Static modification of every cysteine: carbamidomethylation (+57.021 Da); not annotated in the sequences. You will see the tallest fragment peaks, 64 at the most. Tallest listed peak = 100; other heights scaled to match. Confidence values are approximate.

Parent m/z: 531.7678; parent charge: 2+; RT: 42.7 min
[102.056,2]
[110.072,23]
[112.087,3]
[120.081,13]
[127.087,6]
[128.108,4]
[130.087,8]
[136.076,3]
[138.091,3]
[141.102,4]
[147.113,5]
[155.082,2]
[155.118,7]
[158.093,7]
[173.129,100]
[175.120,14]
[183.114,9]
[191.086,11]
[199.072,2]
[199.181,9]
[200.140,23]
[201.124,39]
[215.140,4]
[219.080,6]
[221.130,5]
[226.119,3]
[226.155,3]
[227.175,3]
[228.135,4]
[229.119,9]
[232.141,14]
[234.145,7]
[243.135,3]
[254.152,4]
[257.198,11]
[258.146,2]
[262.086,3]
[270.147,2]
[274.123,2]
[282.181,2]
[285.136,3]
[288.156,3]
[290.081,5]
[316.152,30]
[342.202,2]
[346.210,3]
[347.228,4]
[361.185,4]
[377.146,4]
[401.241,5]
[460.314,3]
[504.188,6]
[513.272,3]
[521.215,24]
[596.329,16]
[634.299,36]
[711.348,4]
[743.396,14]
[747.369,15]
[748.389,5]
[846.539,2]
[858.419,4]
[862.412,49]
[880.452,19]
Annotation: 102.056 [imm. E], 112.087 [imm. R-17], 158.093 [y1-17], 173.129 [a2], 175.120 [y1], 183.114 [b2-18], 199.181 [internal II-28], 201.124 [b2], 227.175 [internal II], 229.119 [internal LD], 232.141 [y2], 262.086 [internal CE-28], 274.123 [internal IC], 288.156 [a3], 290.081 [internal CE], 316.152 [b3], 342.202 [internal LDI], 361.185 [y3], 504.188 [y4-17], 521.215 [y4], 634.299 [y5], 862.412 [y7]
Peptide: SLDIICEGR (high, 99%)
Modified residues: only the fixed ones; Molecular formula: C43H75N13O16S; Monoisotopic mass: 1061.5175 Da; Intensity explained: 58%; Cleavages seen: 7 of 8; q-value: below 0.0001; Neutral mass: 1061.521 Da; Order taken from the database: S1-L2

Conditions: The sample: material: cell pellet. Peptides were generated by digestion with trypsin. The spectra were recorded on Q Exactive.